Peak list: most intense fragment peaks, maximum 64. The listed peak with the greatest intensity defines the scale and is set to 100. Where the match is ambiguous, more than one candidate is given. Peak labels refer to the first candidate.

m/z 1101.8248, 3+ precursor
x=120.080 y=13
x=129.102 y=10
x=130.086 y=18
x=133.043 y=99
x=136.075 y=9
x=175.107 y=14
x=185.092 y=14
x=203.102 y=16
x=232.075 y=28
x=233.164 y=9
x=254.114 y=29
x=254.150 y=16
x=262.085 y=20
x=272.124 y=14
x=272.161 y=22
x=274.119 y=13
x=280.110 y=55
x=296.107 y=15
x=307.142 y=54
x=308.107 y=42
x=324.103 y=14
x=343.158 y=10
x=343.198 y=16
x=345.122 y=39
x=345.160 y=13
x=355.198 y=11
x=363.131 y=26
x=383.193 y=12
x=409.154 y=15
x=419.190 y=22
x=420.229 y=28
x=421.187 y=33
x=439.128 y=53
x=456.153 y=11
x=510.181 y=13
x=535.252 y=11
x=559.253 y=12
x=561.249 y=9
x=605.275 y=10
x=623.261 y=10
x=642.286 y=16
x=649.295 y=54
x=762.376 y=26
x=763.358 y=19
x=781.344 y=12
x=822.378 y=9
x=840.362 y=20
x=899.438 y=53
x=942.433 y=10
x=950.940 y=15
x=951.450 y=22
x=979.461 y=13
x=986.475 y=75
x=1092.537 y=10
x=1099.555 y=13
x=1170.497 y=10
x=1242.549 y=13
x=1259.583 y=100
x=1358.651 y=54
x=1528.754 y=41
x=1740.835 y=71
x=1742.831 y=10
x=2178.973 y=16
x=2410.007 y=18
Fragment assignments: y2 +C[Carbamidomethyl]K 307.142, y3 +L 420.229, y4 +D 535.252, y5 +N 649.295, y6 +I 762.376, y7 +H 899.438, y8 +S 986.475, y9 +L 1099.555, y10 +C[Carbamidomethyl] 1259.583, y11 +V 1358.651, y13 +GL 1528.754, y15 +PD 1740.835, y16^2 +C[Carbamidomethyl] 950.940, y18 +YD 2178.973, y20 +AC[Carbamidomethyl] 2410.007, b2 +TT 203.102, b3 +C[Carbamidomethyl] 363.131, b7 781.344, y1-H2O 129.102, y1-NH3 130.086, y10-NH3 1242.549, y16-NH3^2 942.433, b2-H2O 185.092, b3-H2O 345.122, b5-H2O 605.275, a2 175.107, int AC[Carbamidomethyl] 232.075, int LSA-H2O 254.150, int TC[Carbamidomethyl] 262.085, int LSA 272.161, int C[Carbamidomethyl]L 274.119, int C[Carbamidomethyl]F-CO 280.110, int C[Carbamidomethyl]Y-CO 296.107, int C[Carbamidomethyl]F 308.107, int C[Carbamidomethyl]Y 324.103, int IND 343.158, int SALA 343.198, int LAC[Carbamidomethyl] 345.160, int PDGL 383.193, int TC[Carbamidomethyl]F 409.154, int C[Carbamidomethyl]FL 421.187, int C[Carbamidomethyl]YD 439.128, int PDGLVC[Carbamidomethyl] 642.286, immonium F 120.080, immonium C(cam) 133.043, immonium Y 136.075, y16^2+i 951.450
What it could be:
* TTC[Carbamidomethyl]FLSALAC[Carbamidomethyl]YDC[Carbamidomethyl]PDGLVC[Carbamidomethyl]LSHINDLC[Carbamidomethyl]K [0.99]
Modified residues: carbamidomethylation on C3, carbamidomethylation on C10, carbamidomethylation on C13, carbamidomethylation on C19 and carbamidomethylation on C27 | Formula: C139H219N37O46S5 | Theoretical neutral mass: 3302.4538 Da | Matched intensity: 85%

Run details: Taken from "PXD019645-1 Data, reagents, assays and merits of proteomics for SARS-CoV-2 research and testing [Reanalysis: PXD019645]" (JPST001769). Digestion enzyme: trypsin. Note that the instrument was Orbitrap Fusion Lumos.